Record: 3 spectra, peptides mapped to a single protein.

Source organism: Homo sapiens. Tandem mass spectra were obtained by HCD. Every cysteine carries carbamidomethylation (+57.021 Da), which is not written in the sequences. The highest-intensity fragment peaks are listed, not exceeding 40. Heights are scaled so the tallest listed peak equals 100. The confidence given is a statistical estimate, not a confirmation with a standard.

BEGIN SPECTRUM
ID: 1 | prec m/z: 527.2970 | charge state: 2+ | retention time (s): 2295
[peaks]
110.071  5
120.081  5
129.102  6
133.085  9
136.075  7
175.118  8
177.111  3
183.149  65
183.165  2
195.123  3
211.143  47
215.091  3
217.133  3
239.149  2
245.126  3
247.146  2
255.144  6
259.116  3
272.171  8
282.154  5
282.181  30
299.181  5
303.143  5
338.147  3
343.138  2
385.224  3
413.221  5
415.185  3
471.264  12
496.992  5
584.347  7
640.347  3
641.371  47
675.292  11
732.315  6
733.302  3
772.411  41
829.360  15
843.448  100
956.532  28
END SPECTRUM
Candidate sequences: {"PLAMGLAQPR": 0.99}
What each peak is:
| m/z | ion |
|---|---|
| 175.118 | y1 |
| 183.149 | a2 |
| 211.143 | b2 |
| 255.144 | y2-NH3 |
| 272.171 | y2 |
| 282.181 | b3 |
| 385.224 | a4 |
| 413.221 | b4 |
| 471.264 | y4 |
| 584.347 | y5 |
| 641.371 | y6 |
| 772.411 | y7 |
| 843.448 | y8 |
| 956.532 | y9 |

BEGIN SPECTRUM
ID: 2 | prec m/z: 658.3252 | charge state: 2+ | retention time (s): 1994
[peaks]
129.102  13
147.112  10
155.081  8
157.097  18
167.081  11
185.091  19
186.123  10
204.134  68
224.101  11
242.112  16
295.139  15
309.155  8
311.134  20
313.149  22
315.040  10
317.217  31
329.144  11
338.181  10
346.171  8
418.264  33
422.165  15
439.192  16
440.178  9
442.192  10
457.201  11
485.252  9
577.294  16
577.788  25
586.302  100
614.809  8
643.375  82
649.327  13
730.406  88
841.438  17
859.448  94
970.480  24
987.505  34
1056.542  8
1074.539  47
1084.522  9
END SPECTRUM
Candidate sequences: {"SGPSQESPQTLGK": 0.99}
What each peak is:
| m/z | ion |
|---|---|
| 129.102 | y1-H2O |
| 147.112 | y1 |
| 155.081 | int(GP) |
| 157.097 | int(PS-CO) |
| 167.081 | int(PS-H2O) |
| 185.091 | int(PS) |
| 186.123 | y2-H2O |
| 204.134 | y2 |
| 224.101 | b3-H2O |
| 242.112 | b3 |
| 295.139 | int(PSQ-H2O) |
| 311.134 | b4-H2O |
| 313.149 | int(PSQ) |
| 317.217 | y3 |
| 329.144 | b4 |
| 418.264 | y4 |
| 439.192 | b5-H2O |
| 440.178 | b5-NH3 |
| 442.192 | int(PSQE) |
| 457.201 | b5 |
| 485.252 | y9-H2O 2+ |
| 577.294 | y11-H2O 2+ |
| 577.788 | y11-NH3 2+ |
| 586.302 | y11 2+ |
| 614.809 | y12 2+ |
| 643.375 | y6 |
| 649.327 | precursor-H2O 2+ |
| 730.406 | y7 |
| 841.438 | y8-H2O |
| 859.448 | y8 |
| 970.480 | y9-NH3 |
| 987.505 | y9 |
| 1074.539 | y10 |

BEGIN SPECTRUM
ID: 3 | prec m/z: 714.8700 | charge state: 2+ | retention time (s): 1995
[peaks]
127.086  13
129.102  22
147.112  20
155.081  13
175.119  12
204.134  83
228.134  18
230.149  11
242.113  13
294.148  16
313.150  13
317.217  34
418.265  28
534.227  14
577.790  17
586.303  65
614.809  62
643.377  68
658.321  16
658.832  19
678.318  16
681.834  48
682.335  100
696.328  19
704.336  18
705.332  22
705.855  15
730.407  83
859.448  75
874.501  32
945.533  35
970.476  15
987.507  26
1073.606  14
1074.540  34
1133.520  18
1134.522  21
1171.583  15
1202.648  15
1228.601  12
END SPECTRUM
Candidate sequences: {"LSGPSQESPQTLGK": 0.99}
What each peak is:
| m/z | ion |
|---|---|
| 127.086 | int(GP-CO) |
| 129.102 | y1-H2O |
| 147.112 | y1 |
| 155.081 | int(GP) |
| 204.134 | y2 |
| 230.149 | a3 |
| 242.113 | int(SGP) |
| 313.150 | int(PSQ) |
| 317.217 | y3 |
| 418.265 | y4 |
| 577.790 | y11-NH3 2+ |
| 586.303 | y11 2+ |
| 614.809 | y12 2+ |
| 643.377 | y6 |
| 658.321 | y13 2+ |
| 730.407 | y7 |
| 859.448 | y8 |
| 970.476 | y9-NH3 |
| 987.507 | y9 |
| 1074.540 | y10 |
| 1171.583 | y11 |

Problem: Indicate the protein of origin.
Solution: DNA-binding protein REPIN1 (REPIN1, Q9BWE0).

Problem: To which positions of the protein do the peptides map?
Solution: PLAMGLAQPR (9-18), LSGPSQESPQTLGK (20-33), SGPSQESPQTLGK (21-33).

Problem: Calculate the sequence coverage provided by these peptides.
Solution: The covered part amounts to 24 of 567 residues (4%).